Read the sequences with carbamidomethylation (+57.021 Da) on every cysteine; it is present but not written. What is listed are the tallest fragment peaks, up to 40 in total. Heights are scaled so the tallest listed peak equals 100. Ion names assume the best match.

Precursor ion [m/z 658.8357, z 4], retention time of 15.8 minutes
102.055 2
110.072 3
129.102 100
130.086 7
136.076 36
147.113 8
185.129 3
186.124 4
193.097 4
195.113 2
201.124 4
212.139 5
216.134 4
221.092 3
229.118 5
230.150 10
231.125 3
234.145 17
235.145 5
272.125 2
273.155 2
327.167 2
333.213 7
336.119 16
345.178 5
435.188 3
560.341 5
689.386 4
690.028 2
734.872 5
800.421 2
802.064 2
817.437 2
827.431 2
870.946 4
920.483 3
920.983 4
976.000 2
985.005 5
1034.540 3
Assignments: 102.055 -> E immonium, 110.072 -> H immonium, 129.102 -> y1-H2O+, 130.086 -> y1-NH3+, 136.076 -> Y immonium, 147.113 -> y1+, 186.124 -> internal-GK, 193.097 -> internal-GY-CO, 201.124 -> internal-VE-CO, 212.139 -> b2-H2O+, 216.134 -> y2-H2O+, 221.092 -> internal-GY, 229.118 -> internal-VE, 230.150 -> b2+, 234.145 -> y2+, 235.145 -> y2+ M+1, 273.155 -> internal-SGK, 327.167 -> b3-H2O+, 333.213 -> y3+, 336.119 -> internal-DGY, 345.178 -> b3+, 435.188 -> internal-DGYV, 560.341 -> y6+, 689.386 -> y7+, 690.028 -> y19+++, 734.872 -> y13++, 800.421 -> y8-NH3+, 817.437 -> y8+, 827.431 -> y15++, 870.946 -> y16++, 920.483 -> y17++, 920.983 -> y17++ M+1, 976.000 -> y18-H2O++, 985.005 -> y18++, 1034.540 -> y19++
Candidates, best first:
1. TKDGYVEVSGKHEEKQQEGGIVSK (0.99)
Modified residues: none
Monoisotopic mass: 2631.3140 Da
Explained intensity: 96%
Protein match: Heat shock protein beta-8 (HSPB8, Q9UJY1)
Location: 114-137
Taxon: Homo sapiens
Measured neutral mass: 2631.314 Da
Residues the ladder does not order: T1-K2, G4-Y5, G10-K11, H12-Q16, G19-I21

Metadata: Species sampled: Homo sapiens. Sample conditions: material: breast tumor biopsy tissue; clinical group: breast adenocarcinoma. For digestion, trypsin was used. Fragmentation was carried out by HCD.